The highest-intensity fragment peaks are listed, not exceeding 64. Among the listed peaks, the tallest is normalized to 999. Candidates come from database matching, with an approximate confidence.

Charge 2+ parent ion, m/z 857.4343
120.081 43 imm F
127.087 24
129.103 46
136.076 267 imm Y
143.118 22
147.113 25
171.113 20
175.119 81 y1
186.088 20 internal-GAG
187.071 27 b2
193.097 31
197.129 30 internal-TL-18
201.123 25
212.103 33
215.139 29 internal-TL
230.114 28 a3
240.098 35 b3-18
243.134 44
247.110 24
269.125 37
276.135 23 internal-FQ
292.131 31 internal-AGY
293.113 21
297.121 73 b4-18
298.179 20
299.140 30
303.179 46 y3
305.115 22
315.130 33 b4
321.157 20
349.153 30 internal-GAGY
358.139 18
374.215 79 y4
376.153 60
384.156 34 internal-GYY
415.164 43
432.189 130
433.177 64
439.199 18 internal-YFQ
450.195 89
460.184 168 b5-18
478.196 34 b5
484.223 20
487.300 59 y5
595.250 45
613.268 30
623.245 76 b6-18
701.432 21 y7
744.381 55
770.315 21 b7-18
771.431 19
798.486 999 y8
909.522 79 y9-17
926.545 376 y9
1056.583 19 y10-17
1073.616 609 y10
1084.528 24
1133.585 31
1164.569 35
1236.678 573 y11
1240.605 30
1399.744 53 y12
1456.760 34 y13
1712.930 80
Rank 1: EGAGYYFQPTLLAGAR (99%)
Mods: none | Formula: C79H116N20O23 | Theoretical neutral mass: 1712.8522 Da | Precursor mass error: +1.1 ppm | Bonds covered: 12 of 15 | Source protein: Gamma-aminobutyraldehyde dehydrogenase (patD, A0A7H8UGU4) | Organism: Enterobacter cloacae | Measured neutral mass: 1712.854 Da

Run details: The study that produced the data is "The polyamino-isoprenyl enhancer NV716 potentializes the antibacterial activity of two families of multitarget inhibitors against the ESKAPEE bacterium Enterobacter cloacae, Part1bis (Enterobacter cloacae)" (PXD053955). The sample derives from Enterobacter cloacae. Sample conditions: strain: ATCC 23355; material: cell lysate; extract: streptavidin enrichment of click-labelled proteins. Digestion enzyme: trypsin. Run on Q Exactive Plus. Note that fragments of known charge are reported as if singly charged.